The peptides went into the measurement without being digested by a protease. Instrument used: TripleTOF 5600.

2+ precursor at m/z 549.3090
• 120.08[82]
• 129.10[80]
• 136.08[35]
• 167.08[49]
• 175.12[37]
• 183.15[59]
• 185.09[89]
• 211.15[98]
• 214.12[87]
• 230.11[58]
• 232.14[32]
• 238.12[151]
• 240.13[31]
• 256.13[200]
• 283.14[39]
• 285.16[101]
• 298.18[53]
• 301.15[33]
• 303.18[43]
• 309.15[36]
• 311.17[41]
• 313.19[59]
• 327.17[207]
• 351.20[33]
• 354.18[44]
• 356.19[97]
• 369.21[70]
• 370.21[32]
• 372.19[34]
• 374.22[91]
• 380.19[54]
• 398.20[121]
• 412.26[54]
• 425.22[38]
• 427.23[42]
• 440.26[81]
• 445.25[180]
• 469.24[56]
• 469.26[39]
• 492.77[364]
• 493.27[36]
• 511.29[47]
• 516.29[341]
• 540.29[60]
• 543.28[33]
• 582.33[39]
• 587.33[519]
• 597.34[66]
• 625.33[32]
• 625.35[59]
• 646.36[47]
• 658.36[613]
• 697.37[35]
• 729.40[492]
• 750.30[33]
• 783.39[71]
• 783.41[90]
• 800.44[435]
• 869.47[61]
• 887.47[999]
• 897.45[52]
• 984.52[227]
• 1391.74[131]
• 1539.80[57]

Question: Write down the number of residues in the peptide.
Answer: It contains 13 residues.

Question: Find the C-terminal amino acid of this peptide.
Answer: Arginine, i.e. R.

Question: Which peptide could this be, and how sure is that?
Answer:
- IPSAAAAAAAAGR (confidence 0.99)

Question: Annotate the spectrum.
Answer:
167.08 PS-H2O internal
175.12 y1
183.15 a2
185.09 PS internal
211.15 b2
214.12 AAA internal
230.11 SAA internal
232.14 y2
238.12 PSA-H2O internal
256.13 PSA internal
285.16 AAAA internal
298.18 b3
303.18 y3
327.17 PSAA internal
351.20 b4-H2O
369.21 b4
374.22 y4
398.20 PSAAA internal
412.26 a5
440.26 b5
445.25 y5
469.24 PSAAAA internal
492.77 y12²⁺
493.27 b6-H2O
511.29 b6
516.29 y6
582.33 b7
587.33 y7
658.36 y8
729.40 y9
783.41 y10-NH3
800.44 y10
869.47 y11-H2O
887.47 y11
984.52 y12

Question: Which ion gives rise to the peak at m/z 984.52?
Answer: m/z 984.52 = y12; the last 12 residues (PSAAAAAAAAGR), charge 1+.

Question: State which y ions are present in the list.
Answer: y1, y2, y3, y4, y5, y6, y7, y8, y9, y10, y11 and y12.

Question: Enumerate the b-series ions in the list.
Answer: b2, b3, b4, b5, b6 and b7.

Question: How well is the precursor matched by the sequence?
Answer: theoretical_mz=549.3067; error=+4.1 ppm.